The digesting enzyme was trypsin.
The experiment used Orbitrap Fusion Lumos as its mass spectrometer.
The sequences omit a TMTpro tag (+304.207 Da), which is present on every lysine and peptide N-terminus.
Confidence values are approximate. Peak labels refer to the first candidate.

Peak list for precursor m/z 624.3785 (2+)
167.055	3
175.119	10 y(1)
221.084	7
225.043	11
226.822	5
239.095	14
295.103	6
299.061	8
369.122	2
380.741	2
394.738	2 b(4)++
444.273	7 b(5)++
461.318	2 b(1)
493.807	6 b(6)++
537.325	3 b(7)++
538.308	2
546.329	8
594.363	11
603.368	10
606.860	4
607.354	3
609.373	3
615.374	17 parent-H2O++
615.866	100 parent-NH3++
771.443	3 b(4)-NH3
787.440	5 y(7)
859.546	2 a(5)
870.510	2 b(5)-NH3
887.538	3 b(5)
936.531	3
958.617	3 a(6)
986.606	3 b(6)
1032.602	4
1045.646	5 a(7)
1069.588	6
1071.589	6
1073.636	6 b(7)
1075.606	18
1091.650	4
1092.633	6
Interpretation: RNNVVVSR, 98%
Formula: C46[13C]7H95N17[15N]2O15; Calculated monoisotopic mass: 1246.7431 Da; Precursor error: -0.5 ppm; Order not fixed by the main ion series: N2-V4